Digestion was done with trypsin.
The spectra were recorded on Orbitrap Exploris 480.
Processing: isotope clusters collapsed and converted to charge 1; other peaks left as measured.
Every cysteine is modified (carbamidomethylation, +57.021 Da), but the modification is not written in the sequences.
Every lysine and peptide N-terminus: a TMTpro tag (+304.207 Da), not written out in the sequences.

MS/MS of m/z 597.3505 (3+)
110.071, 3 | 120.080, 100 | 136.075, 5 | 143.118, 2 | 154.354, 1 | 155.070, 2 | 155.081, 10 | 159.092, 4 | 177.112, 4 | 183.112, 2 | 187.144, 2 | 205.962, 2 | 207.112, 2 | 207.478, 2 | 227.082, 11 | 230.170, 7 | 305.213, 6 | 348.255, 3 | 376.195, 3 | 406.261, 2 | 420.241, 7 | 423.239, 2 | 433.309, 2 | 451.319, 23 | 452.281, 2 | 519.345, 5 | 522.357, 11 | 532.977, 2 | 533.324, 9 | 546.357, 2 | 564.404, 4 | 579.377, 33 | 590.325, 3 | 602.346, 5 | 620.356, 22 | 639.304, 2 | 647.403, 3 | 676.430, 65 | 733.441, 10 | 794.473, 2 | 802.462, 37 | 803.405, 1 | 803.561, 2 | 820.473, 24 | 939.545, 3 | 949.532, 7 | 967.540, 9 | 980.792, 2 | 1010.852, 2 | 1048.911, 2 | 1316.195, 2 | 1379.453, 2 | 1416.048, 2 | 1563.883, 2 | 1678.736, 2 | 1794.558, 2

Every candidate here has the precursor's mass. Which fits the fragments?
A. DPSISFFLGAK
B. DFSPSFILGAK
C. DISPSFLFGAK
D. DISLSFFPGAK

D (DISLSFFPGAK).

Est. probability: 0.99
Peak annotations:
y1: 451.319
y2: 522.357
y3: 579.377
y4: 676.430
b1: 420.241
b2: 533.324
b3: 620.356
b4: 733.441
b5: 820.473
b6: 967.540
y1-H2O: 433.309
b3-H2O: 602.346
b5-H2O: 802.462
b6-H2O: 949.532
a6: 939.545
internal-PG: 155.081
imm F: 120.080
cleaved tag: 305.213